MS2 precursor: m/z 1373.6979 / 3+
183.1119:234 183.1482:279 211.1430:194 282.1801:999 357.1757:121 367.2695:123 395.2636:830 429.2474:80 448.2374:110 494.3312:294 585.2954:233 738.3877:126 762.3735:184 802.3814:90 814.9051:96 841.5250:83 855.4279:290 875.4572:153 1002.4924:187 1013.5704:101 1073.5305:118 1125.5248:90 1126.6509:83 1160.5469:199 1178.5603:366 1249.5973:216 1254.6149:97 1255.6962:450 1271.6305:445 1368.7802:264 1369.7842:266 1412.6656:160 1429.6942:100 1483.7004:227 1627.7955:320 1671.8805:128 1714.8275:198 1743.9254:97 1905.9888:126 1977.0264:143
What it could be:
1) (+26)-VGVLVPIHGDLEITSDAYAPIAFSPTGTPTAFGNVHSVDK - 0.85
Modified residues: an acetaldehyde adduct on the N-terminus
Precursor error: -6.8 ppm
Intensity explained: 79%
Bond coverage: 21 of 39
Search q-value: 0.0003
Order taken from the database: V1-G2, P6-H8, G9-D10, T14-D16, A17-Y18, P20-F23, P25-T26, G27-T28, P29-T30, G33-V35, S37-K40
Fragment annotation:
b2	183.11
internal-PI-CO	183.15
internal-PI	211.14
b3	282.18
internal-PTGT	357.18
a4	367.27
b4	395.26
internal-PIAF	429.25
y4	448.24
b5	494.33
y5	585.30
b8	841.53
y8	855.43
y9	1002.49
b10	1013.57
y10	1073.53
b11	1126.65
y12-NH3	1254.61
b12	1255.70
y12	1271.63
b13	1368.78
b13 isotope	1369.78
y14-NH3	1412.67
y14	1429.69
y16	1627.80
b16	1671.88
y17	1714.83
b18	1905.99
b19	1977.03

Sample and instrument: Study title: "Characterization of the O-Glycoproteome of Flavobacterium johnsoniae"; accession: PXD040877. The sample was taken from Flavobacterium johnsoniae UW101. Sample conditions: strain: UW101; material: soluble fraction; extract: SDS-PAGE gel bands, trypsin digest. Cleaved with trypsin. The spectra were recorded on Orbitrap Fusion Lumos.